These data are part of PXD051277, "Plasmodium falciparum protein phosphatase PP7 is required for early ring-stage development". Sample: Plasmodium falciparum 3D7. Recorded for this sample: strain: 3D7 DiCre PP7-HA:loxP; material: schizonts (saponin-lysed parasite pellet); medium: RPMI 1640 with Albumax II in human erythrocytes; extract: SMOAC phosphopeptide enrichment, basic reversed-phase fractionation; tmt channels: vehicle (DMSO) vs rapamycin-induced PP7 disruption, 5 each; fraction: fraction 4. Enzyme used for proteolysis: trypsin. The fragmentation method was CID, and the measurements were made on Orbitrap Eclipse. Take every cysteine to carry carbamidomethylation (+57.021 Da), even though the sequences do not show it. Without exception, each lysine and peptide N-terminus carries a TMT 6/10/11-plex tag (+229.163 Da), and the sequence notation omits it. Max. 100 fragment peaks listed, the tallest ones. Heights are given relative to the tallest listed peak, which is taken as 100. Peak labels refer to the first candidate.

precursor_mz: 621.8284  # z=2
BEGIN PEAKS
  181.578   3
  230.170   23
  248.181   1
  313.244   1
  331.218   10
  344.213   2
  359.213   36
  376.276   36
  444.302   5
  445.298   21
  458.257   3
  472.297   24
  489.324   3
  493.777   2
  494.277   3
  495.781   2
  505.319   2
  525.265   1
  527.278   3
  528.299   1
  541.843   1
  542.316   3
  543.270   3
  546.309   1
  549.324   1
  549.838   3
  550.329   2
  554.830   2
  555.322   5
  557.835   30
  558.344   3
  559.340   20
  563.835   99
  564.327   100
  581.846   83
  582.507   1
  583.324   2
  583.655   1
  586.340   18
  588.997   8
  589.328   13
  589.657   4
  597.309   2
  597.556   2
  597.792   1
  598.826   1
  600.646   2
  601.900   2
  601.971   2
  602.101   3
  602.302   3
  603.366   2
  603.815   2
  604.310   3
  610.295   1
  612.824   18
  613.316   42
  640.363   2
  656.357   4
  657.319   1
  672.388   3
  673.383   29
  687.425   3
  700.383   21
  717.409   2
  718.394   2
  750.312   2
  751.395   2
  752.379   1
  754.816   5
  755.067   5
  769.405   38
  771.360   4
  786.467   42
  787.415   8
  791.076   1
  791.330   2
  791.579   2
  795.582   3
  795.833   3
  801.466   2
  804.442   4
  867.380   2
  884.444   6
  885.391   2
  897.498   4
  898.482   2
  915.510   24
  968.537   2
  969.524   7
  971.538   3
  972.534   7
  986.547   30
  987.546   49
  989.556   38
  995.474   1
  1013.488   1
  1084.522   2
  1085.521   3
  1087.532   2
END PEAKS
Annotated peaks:
ion	m/z
y1+	376.276
y2+	543.270
y4+	657.319
b3+	586.340
b5+	700.383
b6+	867.380
y2-H3PO4+	445.298
y2-H2O+	525.265
y4-H3PO4+	559.340
b6-H3PO4+	769.405
a3+	558.344
a5+	672.388
prec-H2O++	612.824
prec-NH3++	613.316
cleaved tag	230.170
Best match: DQLGGS[+79.9663]K
Posterior probability: 80%
Precursor neutral mass: 1241.642 Da